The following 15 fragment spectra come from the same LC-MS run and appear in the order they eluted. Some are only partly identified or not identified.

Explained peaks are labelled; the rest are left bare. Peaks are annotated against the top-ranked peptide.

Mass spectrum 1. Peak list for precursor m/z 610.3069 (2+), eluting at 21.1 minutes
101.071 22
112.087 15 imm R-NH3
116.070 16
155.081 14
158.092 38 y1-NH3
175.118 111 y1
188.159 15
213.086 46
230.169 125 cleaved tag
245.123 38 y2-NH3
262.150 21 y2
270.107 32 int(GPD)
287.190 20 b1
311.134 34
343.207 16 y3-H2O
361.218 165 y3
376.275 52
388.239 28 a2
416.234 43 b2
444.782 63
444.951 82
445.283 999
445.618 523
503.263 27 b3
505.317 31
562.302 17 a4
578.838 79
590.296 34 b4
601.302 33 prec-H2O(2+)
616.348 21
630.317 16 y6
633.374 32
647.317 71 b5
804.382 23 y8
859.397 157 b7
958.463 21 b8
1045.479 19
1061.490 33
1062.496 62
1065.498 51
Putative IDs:
1. [+229.1629]-GESSGPDVSR, fairly confident
Modified residues: a TMT 6/10/11-plex tag on the N-terminus

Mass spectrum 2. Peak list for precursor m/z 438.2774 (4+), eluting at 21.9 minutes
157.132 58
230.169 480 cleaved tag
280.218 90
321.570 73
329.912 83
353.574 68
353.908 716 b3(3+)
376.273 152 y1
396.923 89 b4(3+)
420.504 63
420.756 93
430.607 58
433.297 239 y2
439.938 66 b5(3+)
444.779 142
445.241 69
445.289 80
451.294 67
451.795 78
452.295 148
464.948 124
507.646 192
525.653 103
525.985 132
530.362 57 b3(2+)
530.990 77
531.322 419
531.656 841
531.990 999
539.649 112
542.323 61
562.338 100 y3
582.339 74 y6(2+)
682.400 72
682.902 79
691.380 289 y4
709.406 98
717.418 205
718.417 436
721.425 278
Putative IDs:
1. [+229.1629]-K[+229.1629]K[+229.1629]DEEGK[+229.1629], fairly confident
Modified residues: a TMT 6/10/11-plex tag on the N-terminus, a TMT 6/10/11-plex tag on K1, a TMT 6/10/11-plex tag on K2 and a TMT 6/10/11-plex tag on K7

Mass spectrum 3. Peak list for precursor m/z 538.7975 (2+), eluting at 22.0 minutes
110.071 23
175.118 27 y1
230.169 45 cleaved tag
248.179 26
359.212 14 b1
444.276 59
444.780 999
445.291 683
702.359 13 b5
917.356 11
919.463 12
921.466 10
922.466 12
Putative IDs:
1. [+229.1629]-EATGNLSR, fairly confident
Modified residues: a TMT 6/10/11-plex tag on the N-terminus

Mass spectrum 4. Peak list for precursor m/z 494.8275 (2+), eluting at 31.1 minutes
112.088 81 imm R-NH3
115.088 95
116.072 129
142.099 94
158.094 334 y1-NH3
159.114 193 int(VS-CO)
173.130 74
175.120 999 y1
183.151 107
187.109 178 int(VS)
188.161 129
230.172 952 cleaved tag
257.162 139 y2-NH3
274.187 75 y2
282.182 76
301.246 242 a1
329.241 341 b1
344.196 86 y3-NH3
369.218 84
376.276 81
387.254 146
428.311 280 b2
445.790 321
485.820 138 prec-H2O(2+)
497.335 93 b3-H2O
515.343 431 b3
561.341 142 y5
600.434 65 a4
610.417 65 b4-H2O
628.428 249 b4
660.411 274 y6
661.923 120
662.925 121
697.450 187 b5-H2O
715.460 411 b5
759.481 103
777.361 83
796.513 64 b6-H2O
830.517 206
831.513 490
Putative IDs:
1. [+229.1629]-VVSLSVR, confident
Modified residues: a TMT 6/10/11-plex tag on the N-terminus

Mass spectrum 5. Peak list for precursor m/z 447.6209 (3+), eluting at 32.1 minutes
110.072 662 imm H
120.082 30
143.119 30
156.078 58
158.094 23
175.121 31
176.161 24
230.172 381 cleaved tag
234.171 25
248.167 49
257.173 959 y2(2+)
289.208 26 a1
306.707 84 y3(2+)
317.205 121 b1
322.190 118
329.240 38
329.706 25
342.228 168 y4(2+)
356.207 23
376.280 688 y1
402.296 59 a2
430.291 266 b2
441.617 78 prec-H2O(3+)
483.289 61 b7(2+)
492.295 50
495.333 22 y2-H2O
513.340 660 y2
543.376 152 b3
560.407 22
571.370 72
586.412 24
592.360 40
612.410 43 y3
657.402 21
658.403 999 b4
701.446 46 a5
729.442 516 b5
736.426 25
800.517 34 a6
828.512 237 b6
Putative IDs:
1. [+229.1629]-SLLDAVHK[+229.1629], confident
Modified residues: a TMT 6/10/11-plex tag on the N-terminus and a TMT 6/10/11-plex tag on K8

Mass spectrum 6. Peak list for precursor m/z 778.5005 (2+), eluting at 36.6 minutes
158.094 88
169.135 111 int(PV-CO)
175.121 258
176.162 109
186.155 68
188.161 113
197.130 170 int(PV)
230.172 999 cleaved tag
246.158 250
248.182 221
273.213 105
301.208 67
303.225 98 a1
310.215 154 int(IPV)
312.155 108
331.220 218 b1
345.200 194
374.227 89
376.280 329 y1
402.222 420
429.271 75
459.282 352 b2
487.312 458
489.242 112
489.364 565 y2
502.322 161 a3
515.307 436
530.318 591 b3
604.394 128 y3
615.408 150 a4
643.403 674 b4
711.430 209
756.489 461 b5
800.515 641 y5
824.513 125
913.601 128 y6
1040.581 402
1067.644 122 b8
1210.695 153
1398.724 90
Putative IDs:
1. [+229.1629]-TQAIIPVDLK[+229.1629], confident
Modified residues: a TMT 6/10/11-plex tag on the N-terminus and a TMT 6/10/11-plex tag on K10

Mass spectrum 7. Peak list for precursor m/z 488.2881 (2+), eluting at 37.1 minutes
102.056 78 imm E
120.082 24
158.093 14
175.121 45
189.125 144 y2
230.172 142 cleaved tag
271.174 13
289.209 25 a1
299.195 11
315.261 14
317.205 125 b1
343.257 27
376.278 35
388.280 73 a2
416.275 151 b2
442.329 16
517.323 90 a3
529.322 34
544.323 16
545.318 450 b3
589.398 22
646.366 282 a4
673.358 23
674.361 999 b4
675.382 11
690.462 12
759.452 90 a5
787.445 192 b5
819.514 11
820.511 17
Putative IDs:
1. [+229.1629]-SVEEILG, fairly confident
Modified residues: a TMT 6/10/11-plex tag on the N-terminus

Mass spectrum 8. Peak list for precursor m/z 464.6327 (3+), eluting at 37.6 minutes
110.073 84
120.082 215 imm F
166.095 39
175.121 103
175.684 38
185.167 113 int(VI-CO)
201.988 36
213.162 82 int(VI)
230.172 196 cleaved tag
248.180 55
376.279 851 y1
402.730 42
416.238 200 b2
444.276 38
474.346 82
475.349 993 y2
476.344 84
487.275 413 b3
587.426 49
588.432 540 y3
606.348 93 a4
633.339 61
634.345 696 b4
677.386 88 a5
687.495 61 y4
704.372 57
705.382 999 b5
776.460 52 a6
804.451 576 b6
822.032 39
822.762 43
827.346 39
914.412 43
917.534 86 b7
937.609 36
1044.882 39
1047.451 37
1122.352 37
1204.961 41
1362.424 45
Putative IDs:
1. [+229.1629]-ADAFAVIVK[+229.1629], confident
Modified residues: a TMT 6/10/11-plex tag on the N-terminus and a TMT 6/10/11-plex tag on K9

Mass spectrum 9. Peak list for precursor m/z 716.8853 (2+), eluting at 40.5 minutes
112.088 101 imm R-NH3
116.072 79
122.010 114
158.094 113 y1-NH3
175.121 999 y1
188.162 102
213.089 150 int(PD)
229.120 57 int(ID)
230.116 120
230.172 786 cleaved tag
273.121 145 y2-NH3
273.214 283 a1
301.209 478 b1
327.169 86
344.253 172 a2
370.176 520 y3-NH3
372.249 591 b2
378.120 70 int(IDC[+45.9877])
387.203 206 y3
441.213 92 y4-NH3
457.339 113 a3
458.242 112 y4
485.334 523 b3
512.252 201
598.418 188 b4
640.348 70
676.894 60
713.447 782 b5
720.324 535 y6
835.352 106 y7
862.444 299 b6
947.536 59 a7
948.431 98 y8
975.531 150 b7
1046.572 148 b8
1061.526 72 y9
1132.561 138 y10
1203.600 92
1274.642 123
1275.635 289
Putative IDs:
1. [+229.1629]-AALIDC[+45.9877]LAPDR, fairly confident

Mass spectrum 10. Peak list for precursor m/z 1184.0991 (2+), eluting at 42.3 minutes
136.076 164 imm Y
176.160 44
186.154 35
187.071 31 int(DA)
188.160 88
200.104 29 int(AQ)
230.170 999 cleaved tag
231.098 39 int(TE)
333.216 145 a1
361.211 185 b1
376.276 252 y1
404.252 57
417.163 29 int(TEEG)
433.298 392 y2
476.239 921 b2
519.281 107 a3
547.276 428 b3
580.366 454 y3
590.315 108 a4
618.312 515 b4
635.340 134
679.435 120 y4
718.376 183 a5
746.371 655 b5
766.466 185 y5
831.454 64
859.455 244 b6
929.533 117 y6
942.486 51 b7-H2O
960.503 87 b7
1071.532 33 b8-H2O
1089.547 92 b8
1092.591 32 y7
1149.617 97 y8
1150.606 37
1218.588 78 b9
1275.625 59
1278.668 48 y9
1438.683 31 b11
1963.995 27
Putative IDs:
1. [+229.1629]-MDAAQLTEEGYYSVFGK[+229.1629], fairly confident
Modified residues: a TMT 6/10/11-plex tag on the N-terminus and a TMT 6/10/11-plex tag on K17

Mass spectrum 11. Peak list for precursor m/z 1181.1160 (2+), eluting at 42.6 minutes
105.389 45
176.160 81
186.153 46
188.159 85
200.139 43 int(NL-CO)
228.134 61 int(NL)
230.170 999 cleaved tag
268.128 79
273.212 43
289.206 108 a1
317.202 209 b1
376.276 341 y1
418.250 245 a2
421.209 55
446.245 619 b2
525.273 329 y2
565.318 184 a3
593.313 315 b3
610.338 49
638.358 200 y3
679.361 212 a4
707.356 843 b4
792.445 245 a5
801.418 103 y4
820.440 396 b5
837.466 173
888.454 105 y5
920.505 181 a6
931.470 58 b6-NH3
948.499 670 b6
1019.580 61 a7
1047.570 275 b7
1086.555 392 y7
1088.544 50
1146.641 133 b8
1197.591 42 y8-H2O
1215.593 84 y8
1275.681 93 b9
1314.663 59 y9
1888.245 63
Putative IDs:
1. [+229.1629]-SEFNLQVVEPTSYLC[+45.9877]K[+229.1629], fairly confident

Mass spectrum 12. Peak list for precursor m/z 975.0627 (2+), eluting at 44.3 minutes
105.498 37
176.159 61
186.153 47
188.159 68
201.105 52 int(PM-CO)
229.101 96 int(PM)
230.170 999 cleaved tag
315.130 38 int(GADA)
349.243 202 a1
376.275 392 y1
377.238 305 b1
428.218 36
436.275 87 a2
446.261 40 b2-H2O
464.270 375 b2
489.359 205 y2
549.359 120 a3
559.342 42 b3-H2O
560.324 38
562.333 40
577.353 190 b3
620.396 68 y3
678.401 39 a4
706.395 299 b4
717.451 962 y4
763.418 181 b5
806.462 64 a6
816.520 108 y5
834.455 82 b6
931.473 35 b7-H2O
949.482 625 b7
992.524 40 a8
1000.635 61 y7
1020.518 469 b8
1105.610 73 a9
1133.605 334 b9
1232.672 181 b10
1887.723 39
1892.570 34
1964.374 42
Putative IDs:
1. [+229.1629]-FSLEGADALVPMLK[+229.1629], fairly confident
Modified residues: a TMT 6/10/11-plex tag on the N-terminus and a TMT 6/10/11-plex tag on K14

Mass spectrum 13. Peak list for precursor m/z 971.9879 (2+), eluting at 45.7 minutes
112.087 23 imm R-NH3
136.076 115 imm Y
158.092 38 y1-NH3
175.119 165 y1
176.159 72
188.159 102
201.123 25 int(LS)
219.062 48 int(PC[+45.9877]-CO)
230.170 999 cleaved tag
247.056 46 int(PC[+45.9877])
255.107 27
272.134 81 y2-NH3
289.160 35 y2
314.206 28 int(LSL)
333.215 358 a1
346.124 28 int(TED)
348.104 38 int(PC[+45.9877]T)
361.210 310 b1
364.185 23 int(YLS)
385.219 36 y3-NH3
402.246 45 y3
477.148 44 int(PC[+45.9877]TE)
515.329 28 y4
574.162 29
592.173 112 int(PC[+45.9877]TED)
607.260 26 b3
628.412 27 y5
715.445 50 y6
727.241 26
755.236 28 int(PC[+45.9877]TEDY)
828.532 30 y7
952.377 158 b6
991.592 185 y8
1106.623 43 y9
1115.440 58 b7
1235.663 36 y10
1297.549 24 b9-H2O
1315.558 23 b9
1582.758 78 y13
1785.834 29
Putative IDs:
1. [+229.1629]-MPC[+45.9877]TEDYLSLILNR, fairly confident

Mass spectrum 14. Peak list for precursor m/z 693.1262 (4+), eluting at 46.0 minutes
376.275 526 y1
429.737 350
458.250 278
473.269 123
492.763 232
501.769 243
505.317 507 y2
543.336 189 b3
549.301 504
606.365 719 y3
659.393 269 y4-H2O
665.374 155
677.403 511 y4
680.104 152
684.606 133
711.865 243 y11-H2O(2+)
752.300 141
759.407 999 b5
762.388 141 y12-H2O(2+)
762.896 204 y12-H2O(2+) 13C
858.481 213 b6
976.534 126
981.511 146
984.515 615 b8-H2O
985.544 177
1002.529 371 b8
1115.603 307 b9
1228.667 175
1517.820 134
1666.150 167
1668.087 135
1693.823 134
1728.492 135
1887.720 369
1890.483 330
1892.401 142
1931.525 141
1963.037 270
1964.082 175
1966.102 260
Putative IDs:
1. [+229.1629]-ELASEVGSLLTYEATADLATEK[+229.1629], fairly confident
Modified residues: a TMT 6/10/11-plex tag on the N-terminus and a TMT 6/10/11-plex tag on K22

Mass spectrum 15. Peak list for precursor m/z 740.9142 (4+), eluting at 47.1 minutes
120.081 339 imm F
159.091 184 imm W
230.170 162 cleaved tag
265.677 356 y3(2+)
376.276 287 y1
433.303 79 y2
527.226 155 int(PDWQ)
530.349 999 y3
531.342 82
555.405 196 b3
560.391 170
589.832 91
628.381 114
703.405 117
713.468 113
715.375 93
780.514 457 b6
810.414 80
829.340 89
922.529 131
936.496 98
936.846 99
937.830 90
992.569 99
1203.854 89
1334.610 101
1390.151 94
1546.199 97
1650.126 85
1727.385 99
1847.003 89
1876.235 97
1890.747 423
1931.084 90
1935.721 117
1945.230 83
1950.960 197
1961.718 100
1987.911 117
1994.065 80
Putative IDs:
1. [+229.1629]-VLLPGAPDWQVFTPGETFFVPGK[+229.1629], tentative

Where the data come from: For digestion, trypsin was used. The spectra were recorded with HCD fragmentation.